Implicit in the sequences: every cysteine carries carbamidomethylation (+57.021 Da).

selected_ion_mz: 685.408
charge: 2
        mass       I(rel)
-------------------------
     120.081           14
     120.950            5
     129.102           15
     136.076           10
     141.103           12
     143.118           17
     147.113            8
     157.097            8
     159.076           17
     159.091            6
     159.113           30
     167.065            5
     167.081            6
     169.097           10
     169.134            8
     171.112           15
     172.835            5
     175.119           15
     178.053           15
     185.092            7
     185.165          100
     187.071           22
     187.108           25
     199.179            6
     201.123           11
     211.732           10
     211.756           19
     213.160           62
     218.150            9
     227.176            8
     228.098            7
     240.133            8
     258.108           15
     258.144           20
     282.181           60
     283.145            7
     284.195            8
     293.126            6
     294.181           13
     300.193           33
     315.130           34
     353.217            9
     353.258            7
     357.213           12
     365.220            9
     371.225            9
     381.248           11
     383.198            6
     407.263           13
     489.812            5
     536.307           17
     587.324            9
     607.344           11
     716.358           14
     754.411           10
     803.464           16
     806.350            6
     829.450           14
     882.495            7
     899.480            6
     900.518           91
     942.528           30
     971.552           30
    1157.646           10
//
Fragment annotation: F immonium 120.08 | y1-18 129.10 | int. AP-28 141.10 | int. VA-28 143.12 | y1 147.11 | int. SV-28 159.11 | int. AP 169.10 | int. VA 171.11 | a2 185.17 | int. SV 187.11 | y2-17 201.12 | b2 213.16 | y2 218.15 | int. SVA-18 240.13 | int. SVA 258.14 | b3-18 282.18 | int. PPV 294.18 | b3 300.19 | y3 365.22 | int. LSVA 371.23 | b4-18 381.25 | int. PPVL 407.26 | int. PPVLE 536.31 | y5 607.34 | y7 803.46 | y8 900.52 | y9 971.55 | y11 1157.65
Leading candidate: VLSVAPPVLEFAK (99%)
PTMs: none; Formula: C66H108N14O17; Explained intensity: 64%; Bonds covered: 9 of 12; Organism: Cupriavidus necator; Neutral mass: 1368.801 Da

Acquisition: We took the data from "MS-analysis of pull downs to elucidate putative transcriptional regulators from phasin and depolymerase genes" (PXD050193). Sample source (organism): Cupriavidus necator H16. Experimental condition: strain: Re2058/pCB113 (derived from H16); material: promoter pull-down eluate from crude protein extract; medium: mineral salts medium with canola oil and urea; treatment: promoter DNA pull-down. Digestion: trypsin. MS instrument: Q Exactive HF. These are deconvoluted peaks, so an ion of higher charge, the precursor included, can appear at its 1+ m/z.